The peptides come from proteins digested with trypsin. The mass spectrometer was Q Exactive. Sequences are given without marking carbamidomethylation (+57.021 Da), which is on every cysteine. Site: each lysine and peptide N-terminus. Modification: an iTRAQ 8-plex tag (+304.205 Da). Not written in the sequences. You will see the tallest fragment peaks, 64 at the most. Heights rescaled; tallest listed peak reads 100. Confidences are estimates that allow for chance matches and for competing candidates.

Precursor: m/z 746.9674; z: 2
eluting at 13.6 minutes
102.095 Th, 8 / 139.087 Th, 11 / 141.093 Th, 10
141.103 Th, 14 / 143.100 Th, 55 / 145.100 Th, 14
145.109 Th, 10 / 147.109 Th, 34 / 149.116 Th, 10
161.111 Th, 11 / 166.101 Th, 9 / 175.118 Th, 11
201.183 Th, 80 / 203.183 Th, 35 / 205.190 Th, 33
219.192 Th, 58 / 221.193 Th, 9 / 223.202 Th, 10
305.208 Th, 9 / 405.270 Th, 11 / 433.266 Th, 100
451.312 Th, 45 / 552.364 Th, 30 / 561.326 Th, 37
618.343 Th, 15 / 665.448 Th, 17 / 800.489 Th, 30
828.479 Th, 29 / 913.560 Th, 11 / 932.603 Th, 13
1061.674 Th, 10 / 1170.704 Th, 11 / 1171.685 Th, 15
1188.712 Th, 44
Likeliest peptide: QQGPILTK
Match probability: 0.99
Mods: only the fixed ones
Theoretical neutral mass: 1491.9234 Da
Mass error: -2.1 ppm
Matched intensity: 39%
Bond coverage: 6 of 7
Order not fixed by the main ion series: P4-I5
Peak assignments: 451.312 -> y_1 +K, 552.364 -> y_2 +T, 665.448 -> y_3 +L, 932.603 -> y_6 +GPI, 433.266 -> b_1 +Q, 561.326 -> b_2 +Q, 618.343 -> b_3 +G, 828.479 -> b_5 +PI, 405.270 -> a_1, 800.489 -> a_5, 305.208 -> cleaved tag